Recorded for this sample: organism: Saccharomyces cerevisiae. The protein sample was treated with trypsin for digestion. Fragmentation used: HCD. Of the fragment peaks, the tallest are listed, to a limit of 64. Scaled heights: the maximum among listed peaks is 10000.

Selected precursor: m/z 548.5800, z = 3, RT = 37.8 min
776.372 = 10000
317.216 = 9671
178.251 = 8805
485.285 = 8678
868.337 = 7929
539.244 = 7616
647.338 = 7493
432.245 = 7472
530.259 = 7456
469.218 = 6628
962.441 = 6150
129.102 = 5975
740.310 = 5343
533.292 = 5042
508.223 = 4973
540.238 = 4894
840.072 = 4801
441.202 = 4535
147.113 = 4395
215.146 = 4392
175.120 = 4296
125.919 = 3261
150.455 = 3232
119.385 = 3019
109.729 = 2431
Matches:
1. GQHGQSSGEENTN[Deamidated]GLK | confident
Modified residues: deamidation on N13
Precursor error: -0.1 ppm
Explained intensity: 48%
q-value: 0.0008
Residues the ladder does not order: G1-H3, G4-Q5, G8-E9, G14-L15
Annotation:
  129.102 y1-H2O
  147.113 y1
  317.216 y3
  432.245 y4
  441.202 y13^3
  508.223 b5
  533.292 y5
  647.338 y6
  740.310 b15-H2O^2
  776.372 y7
  962.441 y9